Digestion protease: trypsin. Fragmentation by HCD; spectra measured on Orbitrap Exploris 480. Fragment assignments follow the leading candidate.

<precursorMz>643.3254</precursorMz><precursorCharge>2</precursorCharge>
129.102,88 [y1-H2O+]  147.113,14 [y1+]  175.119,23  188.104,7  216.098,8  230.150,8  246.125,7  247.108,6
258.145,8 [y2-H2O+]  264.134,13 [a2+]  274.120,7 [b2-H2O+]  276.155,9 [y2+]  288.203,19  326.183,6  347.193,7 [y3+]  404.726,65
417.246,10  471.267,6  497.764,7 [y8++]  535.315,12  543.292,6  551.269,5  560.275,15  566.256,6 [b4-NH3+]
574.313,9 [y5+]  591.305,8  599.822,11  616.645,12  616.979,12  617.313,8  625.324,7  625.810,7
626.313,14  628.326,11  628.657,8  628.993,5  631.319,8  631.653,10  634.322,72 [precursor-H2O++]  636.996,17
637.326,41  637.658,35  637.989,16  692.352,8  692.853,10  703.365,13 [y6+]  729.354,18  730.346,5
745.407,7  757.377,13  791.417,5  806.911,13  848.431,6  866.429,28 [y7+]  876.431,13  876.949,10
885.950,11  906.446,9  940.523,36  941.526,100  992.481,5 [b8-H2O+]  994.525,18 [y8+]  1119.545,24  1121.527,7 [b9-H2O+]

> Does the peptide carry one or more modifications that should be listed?
No modification to report.

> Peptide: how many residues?
A total of 10 residues.

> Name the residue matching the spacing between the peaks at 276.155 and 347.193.
Observed difference: 71.038. Matching residue: alanine (A). Residue mass: 71.037.

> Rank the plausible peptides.
QYKYENLAEK
Conf.: 0.99